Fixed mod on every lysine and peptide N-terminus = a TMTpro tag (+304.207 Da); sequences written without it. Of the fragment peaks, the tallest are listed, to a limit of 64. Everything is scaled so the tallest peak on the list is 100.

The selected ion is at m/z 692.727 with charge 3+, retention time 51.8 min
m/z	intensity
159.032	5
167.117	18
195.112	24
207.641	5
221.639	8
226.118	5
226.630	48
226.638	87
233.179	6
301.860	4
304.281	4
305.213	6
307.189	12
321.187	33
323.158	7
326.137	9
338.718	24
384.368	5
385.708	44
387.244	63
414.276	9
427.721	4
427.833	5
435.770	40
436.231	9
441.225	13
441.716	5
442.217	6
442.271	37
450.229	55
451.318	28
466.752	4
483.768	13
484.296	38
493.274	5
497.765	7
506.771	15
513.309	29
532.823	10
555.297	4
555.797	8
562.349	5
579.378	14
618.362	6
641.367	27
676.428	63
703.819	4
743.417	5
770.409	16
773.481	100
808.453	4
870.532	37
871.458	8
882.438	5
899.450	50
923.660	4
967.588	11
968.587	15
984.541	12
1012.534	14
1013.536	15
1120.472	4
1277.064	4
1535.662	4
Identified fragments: y1 +K (451.318) | y2 +Q (579.378) | y3 +P (676.428) | y3 2+ (338.718) | y4 +P (773.481) | y4 2+ (387.244) | y5 +P (870.532) | y5 2+ (435.770) | y6 +P (967.588) | y6 2+ (484.296) | y7 2+ +P (532.823) | b1 +H (442.271) | b1 2+ (221.639) | b2 +A (513.309) | b3 +Q (641.367) | b3 2+ (321.187) | b4 +E (770.409) | b4 2+ (385.708) | b5 +E (899.450) | b5 2+ (450.229) | b6 +L (1012.534) | b6 2+ (506.771) | b7 2+ +P (555.297) | y2-NH3 (562.349) | b5-H2O 2+ (441.225) | b5-NH3 2+ (441.716) | b6-H2O 2+ (497.765) | a1 (414.276) | a5 (871.458) | a6 (984.541) | int PP-CO (167.117) | int PP (195.112) | int PQ (226.118) | whole tag (305.213) | b6 M+1 (1013.536)
Best match: HAQEELPPPPPQK, probability 0.99
Chemical formula: C82[13C]14H152N20[15N]4O26
Theoretical neutral mass: 2075.1661 Da
Backbone bonds with an ion: 12 of 12
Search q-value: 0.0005
Protein: Dystrophin (Dmd, P11531)
Measured neutral mass: 2075.159 Da

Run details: Taxonomy: Mus musculus. The sample: material: tibialis anterior muscle; fraction: 54. The digestion used trypsin. Instrument = Orbitrap Exploris 480; fragmentation = HCD.